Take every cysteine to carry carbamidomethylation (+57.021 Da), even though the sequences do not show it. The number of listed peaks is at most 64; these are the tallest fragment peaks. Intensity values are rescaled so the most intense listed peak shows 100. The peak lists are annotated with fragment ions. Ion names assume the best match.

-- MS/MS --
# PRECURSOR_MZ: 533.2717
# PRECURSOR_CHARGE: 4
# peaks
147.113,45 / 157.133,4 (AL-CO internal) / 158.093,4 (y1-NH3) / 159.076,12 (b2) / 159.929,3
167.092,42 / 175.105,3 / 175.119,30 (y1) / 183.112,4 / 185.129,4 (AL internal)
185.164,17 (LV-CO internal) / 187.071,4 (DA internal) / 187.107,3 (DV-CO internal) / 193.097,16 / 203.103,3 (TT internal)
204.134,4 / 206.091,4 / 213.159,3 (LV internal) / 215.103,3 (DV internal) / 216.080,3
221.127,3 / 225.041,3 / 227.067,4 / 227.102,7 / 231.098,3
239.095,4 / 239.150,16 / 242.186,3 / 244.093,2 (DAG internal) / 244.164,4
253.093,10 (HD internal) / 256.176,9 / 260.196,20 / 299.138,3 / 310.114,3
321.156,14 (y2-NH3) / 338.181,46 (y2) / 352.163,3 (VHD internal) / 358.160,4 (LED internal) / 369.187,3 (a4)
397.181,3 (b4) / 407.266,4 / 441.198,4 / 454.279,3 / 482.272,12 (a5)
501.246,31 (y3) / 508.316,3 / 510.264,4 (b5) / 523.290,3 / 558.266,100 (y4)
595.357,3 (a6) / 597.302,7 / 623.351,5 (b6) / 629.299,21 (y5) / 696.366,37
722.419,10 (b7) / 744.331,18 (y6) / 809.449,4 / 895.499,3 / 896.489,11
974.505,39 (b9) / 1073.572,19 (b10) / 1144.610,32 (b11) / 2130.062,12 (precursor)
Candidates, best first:
#1 GTTHLLVHDVALEDAGYYR, 0.99
Mods: none | Precursor mass error: +1.7 ppm | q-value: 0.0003 | Protein match: Interleukin-1 receptor type 2 (IL1R2, P27930) | Order not shown by the fragments: G1-T2, T3-H4, H8-D9, L12-E13

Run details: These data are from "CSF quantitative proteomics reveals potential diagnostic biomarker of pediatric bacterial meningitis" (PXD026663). Biological source: Homo sapiens. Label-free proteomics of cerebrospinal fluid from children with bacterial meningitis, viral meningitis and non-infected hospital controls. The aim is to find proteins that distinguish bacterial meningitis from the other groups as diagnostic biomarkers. The protease used was trypsin. Spectrometer: Q Exactive. The peak lists were processed by MaxQuant, which moves fragments of known charge to their 1+ m/z.